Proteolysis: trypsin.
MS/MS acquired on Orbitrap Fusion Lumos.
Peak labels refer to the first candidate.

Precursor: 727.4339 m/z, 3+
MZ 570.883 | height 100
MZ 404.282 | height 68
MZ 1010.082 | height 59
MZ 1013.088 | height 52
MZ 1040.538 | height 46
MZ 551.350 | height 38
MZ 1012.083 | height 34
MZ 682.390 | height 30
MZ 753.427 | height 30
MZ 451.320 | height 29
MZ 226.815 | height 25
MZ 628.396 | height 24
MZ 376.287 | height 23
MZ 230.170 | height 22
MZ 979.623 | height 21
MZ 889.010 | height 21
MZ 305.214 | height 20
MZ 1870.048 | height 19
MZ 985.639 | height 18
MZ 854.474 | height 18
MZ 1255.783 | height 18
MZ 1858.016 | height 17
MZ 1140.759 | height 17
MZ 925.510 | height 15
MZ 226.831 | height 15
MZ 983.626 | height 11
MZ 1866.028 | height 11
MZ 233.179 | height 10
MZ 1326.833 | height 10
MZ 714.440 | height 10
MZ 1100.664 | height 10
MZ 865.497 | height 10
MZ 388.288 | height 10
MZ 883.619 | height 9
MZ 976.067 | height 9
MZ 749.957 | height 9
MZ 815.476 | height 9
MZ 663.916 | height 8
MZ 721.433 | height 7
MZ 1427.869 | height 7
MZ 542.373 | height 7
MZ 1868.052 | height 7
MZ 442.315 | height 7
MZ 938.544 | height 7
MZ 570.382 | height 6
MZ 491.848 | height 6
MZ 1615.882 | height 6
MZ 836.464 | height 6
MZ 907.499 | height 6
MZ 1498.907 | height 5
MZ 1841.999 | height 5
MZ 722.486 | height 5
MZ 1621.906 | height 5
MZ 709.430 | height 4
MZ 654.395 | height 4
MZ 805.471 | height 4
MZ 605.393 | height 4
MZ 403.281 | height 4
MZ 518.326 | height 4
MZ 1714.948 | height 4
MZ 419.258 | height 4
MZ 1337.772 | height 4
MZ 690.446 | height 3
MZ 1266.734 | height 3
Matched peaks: 451.320: y_1, 883.619: y_2, 442.315: y_2++, 491.848: y_3++, 542.373: y_4++, 1140.759: y_5, 570.883: y_5++, 1255.783: y_6, 628.396: y_6++, 1326.833: y_7, 663.916: y_7++, 1427.869: y_8, 714.440: y_8++, 1498.907: y_9, 749.957: y_9++, 815.476: y_10++, 889.010: y_11++, 404.282: b_1, 551.350: b_2, 682.390: b_3, 753.427: b_4, 854.474: b_5, 925.510: b_6, 1040.538: b_7, 865.497: b_11++, 836.464: b_5-H2O, 907.499: b_6-H2O, 376.287: a_1, 654.395: a_3, 721.433: prec-H2O+++, 690.446: int(GTVK[+304.2071]), 305.214: whole tag
Plausible peptides: {"[+304.2071]-VFMATAN[+0.9840]GTVK[+304.2071]K[+304.2071]": 0.99}
Elemental formula: C80[13C]21H169N17[15N]6O26S
Intensity explained: 60%
Backbone bonds with an ion: 11 of 11
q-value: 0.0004
Stretches of unproven order: none